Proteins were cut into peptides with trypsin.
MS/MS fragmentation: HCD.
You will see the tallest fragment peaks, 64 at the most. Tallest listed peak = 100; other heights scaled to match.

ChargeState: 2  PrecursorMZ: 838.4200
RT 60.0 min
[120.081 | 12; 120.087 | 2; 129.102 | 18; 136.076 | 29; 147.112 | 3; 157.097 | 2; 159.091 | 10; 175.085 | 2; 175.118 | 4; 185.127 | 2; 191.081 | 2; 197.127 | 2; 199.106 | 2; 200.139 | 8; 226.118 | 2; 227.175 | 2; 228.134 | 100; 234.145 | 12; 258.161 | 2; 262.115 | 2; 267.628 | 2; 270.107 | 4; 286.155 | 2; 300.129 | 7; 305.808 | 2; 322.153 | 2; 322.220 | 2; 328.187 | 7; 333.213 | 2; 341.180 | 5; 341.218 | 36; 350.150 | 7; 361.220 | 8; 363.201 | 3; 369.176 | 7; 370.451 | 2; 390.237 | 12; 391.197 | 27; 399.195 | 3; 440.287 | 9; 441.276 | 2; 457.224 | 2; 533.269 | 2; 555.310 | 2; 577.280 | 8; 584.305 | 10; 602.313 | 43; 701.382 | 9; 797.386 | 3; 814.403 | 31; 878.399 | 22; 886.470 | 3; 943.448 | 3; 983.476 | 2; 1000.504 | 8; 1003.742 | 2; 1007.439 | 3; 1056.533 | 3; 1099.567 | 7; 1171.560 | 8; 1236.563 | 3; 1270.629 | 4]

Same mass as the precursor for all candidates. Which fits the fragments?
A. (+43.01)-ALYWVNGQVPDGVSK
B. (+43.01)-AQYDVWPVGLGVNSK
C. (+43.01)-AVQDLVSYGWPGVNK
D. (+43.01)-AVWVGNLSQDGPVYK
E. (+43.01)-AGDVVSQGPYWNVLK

A, namely (+43.01)-ALYWVNGQVPDGVSK. Counting the matched b and y ions gives 12 for A, 2 for B, 1 for C, 1 for D and 1 for E.

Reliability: 90%
Matched peaks: 129.102: y1-H2O, 136.076: immonium Y, 147.112: y1, 157.097: int. GV, 159.091: immonium W, 197.127: int. VP, 200.139: a2, 228.134: b2, 234.145: y2, 258.161: int. WV-CO, 270.107: int. PDG, 286.155: int. WV, 300.129: int. NGQ, 322.153: int. YW-CO, 333.213: y3, 350.150: int. YW, 363.201: a3, 369.176: int. VPDG, 390.237: y4, 391.197: b3, 577.280: b4, 584.305: y6-H2O, 602.313: y6, 701.382: y7, 886.470: y9, 983.476: y10-NH3, 1000.504: y10, 1056.533: b9-H2O, 1099.567: y11